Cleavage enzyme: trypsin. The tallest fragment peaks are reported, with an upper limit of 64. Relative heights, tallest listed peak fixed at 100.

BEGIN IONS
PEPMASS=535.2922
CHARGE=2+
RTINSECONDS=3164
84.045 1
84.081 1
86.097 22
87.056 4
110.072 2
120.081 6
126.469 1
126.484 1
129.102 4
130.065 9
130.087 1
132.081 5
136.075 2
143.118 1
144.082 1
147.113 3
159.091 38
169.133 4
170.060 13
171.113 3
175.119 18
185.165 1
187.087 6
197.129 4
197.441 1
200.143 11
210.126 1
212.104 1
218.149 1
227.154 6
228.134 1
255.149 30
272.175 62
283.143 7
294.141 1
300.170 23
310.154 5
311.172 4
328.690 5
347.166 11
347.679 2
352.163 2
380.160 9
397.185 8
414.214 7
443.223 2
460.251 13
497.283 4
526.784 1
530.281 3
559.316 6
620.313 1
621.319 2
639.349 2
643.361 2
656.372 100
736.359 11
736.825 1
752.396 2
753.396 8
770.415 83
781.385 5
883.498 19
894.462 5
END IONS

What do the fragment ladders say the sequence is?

Taking the precursor at m/z 535.2922 with its charge of 2+, we get a neutral mass of 1068.570 Da.

y ladder as read from the C-terminus, with water plus a proton (19.018) as the base:
y1 175.119: +156.101 = R
y3 347.166: +172.047 = a gap consistent with D + G
y4 460.251: +113.085 = L/I
y5 559.316: +99.065 = V
y6 656.372: +97.056 = P
y7 770.415: +114.043 = N
y8 883.498: +113.083 = L/I
Step from the last y ion to MH+: 186.08 = W

b series, N-terminal end first, starting from the mass of a proton (1.007):
b2 300.170: +299.163 = a gap consistent with L/I + W
b3 414.214: +114.044 = N

Combined: WLNPVL<172.047>R. These steps give only the mass of each gap. I and L are not distinguished.

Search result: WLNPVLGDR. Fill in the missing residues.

Gap 172.047 -> GD (172.048)
The peptide's calculated mass is 1068.572 Da.

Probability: 0.99
Fragment assignments: 175.12: y1, 347.17: y3, 460.25: y4, 559.32: y5, 656.37: y6, 328.69: y6^2, 770.42: y7, 883.50: y8, 300.17: b2, 414.21: b3, 443.22: y4-17, 639.35: y6-17, 397.19: b3-17, 272.18: a2, 526.78: precursor-17^2, 143.12: int. LG-28, 169.13: int. PV-28, 171.11: int. LG, 197.13: int. PV, 212.10: int. NP, 228.13: int. LN, 311.17: int. NPV, 86.10: imm. L/I, 87.06: imm. N, 159.09: imm. W